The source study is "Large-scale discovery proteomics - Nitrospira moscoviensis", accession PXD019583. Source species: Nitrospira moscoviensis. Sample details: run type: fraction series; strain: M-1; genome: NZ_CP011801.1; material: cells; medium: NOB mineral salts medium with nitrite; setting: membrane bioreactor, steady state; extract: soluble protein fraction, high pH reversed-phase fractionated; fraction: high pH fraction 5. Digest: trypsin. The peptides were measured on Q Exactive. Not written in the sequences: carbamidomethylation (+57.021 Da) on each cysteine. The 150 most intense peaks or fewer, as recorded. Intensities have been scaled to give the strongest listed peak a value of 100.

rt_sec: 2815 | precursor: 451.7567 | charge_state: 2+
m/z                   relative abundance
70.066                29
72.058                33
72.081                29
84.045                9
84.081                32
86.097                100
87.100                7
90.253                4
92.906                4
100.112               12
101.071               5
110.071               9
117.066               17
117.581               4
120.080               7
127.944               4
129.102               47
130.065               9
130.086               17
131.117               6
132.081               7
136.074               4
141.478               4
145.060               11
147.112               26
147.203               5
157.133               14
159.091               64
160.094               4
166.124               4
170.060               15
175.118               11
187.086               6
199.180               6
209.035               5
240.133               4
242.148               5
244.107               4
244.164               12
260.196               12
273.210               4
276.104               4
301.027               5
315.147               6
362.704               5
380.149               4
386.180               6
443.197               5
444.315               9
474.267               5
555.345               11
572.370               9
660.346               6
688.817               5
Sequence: SGWQAIIK, 99%
Mods: none
Chemical formula: C42H67N11O11
Calculated mass: 901.5022 Da
Matched intensity: 56%
Bonds covered: 5 of 7
Source protein: Plastocyanin-like domain-containing protein (NITMOv2_4529, A0A0K2GIY6)
Precursor neutral mass: 901.499 Da
Matched peaks: Q-NH3 immonium at 84.045, K-NH3 immonium at 84.081, L/I immonium at 86.097, L/I immonium iso1 at 87.100, Q immonium at 101.071, a2 at 117.066, y1-H2O at 129.102, y1-NH3 at 130.086, b2 at 145.060, y1 at 147.112, W immonium at 159.091, W immonium iso1 at 160.094, internal GW at 244.107, y2 at 260.196, internal WQA at 386.180, y4 at 444.315, y5-NH3 at 555.345, y5 at 572.370